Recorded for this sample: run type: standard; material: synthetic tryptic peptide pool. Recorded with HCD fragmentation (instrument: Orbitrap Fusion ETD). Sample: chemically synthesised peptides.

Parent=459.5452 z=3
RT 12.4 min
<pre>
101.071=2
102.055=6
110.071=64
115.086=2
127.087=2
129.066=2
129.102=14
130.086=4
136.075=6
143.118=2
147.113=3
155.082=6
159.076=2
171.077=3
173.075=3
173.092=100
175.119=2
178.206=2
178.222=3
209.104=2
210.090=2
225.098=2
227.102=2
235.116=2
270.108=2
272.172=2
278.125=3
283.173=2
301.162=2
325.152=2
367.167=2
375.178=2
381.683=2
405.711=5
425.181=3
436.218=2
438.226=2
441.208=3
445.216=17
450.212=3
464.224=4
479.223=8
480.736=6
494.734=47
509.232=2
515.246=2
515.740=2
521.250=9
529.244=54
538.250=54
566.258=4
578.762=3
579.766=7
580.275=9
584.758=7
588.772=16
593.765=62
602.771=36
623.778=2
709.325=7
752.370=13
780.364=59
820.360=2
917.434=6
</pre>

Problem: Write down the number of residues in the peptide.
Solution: The peptide is 14 residues long.

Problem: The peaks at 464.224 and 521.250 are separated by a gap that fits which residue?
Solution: The interval measures 57.026 and matches glycine (G), residue mass 57.021.

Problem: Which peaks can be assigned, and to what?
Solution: 173.092 y_2, 301.162 b_3, 464.224 b_4, 521.250 b_5, 709.325 b_7, 780.364 b_8, 494.734 b_10^2, 538.250 b_11^2, 602.771 b_12^2, 155.082 y_2-H2O, 381.683 b_8-H2O^2, 450.212 b_9-H2O^2, 529.244 b_11-H2O^2, 593.765 b_12-H2O^2, 752.370 a_8, 159.076 internal AS, 209.104 internal AH, 227.102 internal EP, 367.167 internal AHAS, 425.181 internal HASE, 102.055 imm E, 110.071 imm H, 136.075 imm Y

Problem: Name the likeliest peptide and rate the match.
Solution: RGSYGSTAHASEPG
Certainty: almost certain